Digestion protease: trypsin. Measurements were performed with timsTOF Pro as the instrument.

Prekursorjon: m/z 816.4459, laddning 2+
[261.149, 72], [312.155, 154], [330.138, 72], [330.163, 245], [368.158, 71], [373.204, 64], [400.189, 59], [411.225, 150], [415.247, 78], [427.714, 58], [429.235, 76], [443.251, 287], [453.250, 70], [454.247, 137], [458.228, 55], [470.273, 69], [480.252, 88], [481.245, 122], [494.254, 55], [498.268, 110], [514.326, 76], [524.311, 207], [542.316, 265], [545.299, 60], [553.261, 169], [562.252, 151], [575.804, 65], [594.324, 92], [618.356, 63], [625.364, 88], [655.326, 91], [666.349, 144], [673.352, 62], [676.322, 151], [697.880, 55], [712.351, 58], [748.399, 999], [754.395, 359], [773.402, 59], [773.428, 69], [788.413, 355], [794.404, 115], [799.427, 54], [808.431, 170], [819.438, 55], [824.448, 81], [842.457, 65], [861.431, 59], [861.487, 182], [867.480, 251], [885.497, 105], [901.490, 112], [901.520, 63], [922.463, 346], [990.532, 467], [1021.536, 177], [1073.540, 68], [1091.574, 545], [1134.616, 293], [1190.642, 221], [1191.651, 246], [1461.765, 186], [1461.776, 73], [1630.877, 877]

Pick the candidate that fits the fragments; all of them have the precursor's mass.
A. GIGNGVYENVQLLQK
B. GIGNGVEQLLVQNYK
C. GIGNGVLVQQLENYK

Final answer: C, GIGNGVLVQQLENYK.

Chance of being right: 99%
Peaks accounted for: 553.261 (y4); 666.349 (y5); 794.404 (y6); 922.463 (y7); 1021.536 (y8); 1134.616 (y9); 1461.765 (y13); 498.268 (b6); 480.252 (b6-H2O); 481.245 (b6-NH3); 594.324 (b7-NH3); 1190.642 (b12-H2O); 1191.651 (b12-NH3); 470.273 (a6)